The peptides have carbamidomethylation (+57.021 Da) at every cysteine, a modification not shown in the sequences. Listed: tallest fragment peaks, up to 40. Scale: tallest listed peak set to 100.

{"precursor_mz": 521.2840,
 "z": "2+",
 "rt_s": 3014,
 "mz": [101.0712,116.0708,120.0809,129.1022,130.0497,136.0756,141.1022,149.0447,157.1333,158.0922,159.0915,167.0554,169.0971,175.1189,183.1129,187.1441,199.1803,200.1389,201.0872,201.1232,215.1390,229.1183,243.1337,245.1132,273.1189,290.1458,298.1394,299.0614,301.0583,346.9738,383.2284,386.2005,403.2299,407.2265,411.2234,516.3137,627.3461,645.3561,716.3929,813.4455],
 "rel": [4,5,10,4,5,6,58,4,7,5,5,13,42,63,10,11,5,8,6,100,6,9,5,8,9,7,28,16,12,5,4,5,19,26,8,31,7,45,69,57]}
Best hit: DLPAEIIDR
Match confidence: near certain
PTMs: none
Chemical formula: C45H76N12O16
Precursor error: +3.1 ppm
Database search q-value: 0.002
From protein: Geranylgeranyl reductase (Synpcc7942_0385, Q31RA2)
Position in protein: 96-104
Specificity: one end was not made by the enzyme
Residues whose order the peaks leave open: D1-L2
Assigned peaks: y1 +R 175.1189 | y2 +D 290.1458 | y3 +I 403.2299 | y4 +I 516.3137 | y5 +E 645.3561 | y6 +A 716.3929 | y7 +P 813.4455 | y7^2+ 407.2265 | b2 +DL 229.1183 | y1-NH3 158.0922 | y2-NH3 273.1189 | y3-NH3 386.2005 | y5-H2O 627.3461 | a2 201.1232 | internal-PA-CO 141.1022 | internal-PA 169.0971 | internal-AE 201.0872 | internal-EI-CO 215.1390 | internal-EI 243.1337 | internal-PAE 298.1394 | internal-LPAE 411.2234

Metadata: Source species: Synechococcus elongatus PCC 7942 = FACHB-805. Recorded for this sample: strain: PCC 7942; material: isolated thylakoid membranes; genotype: wild type; medium: BG11; treatment: growth light (40 µmol photons m-2 s-1); time: 14 days. Protease used: trypsin. The instrument in this experiment was Q Exactive.